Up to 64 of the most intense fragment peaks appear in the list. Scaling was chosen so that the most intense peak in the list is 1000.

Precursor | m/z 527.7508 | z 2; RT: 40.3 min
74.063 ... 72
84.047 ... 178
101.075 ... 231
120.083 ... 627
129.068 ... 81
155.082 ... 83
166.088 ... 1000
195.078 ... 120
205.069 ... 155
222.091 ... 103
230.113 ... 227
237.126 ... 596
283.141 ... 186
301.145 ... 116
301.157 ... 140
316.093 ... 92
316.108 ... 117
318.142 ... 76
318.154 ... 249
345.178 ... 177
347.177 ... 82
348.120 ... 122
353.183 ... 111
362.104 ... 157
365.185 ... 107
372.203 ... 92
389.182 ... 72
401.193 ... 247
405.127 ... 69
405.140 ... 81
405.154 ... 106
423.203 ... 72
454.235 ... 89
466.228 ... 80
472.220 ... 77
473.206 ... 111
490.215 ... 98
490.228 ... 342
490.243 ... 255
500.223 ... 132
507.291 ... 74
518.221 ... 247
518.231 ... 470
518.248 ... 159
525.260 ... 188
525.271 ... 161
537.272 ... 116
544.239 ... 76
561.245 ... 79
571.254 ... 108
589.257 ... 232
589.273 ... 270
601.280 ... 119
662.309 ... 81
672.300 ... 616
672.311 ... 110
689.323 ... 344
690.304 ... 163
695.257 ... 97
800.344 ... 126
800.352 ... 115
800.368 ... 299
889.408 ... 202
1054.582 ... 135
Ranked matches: {"AEM(ox)GLATQAF": "99%"}
Mods: oxidation on M3 | Formula: C45H71N11O16S | Calculated monoisotopic mass: 1053.4801 Da | Precursor error: +6.6 ppm | Matched intensity: 47% | Cleavages seen: 7 of 9 | Taxon: Homo sapiens | Neutral mass: 1053.487 Da | Order not fixed by the main ion series: A1-M3
Fragment annotation: 166.09 is y1; 120.08 is Imm-F; 672.30 is b7-H2O; 237.13 is y2; 518.23 is b5; 800.37 is b8-H2O; 589.27 is b6; 230.11 is internal TQ; 889.41 is b9; 690.30 is b7; 525.27 is b6-CH4SO; 500.22 is b5-H2O; 348.12 is b3; 537.27 is y5; 571.25 is b6-H2O; 365.19 is y3; 454.24 is b5-CH4SO; 405.14 is b4; 466.23 is y4

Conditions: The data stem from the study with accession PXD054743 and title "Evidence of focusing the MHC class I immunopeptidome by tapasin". Taxon: Homo sapiens. Recorded for this sample: strain: LCL 721.220; material: B-lymphoblast cell line; genotype: HLA-B*44:02 with tapasin; extract: MHC class I immunoaffinity purified peptides, acid eluted; fraction: 8. No protease was added before measurement. MS instrument: TripleTOF 5600.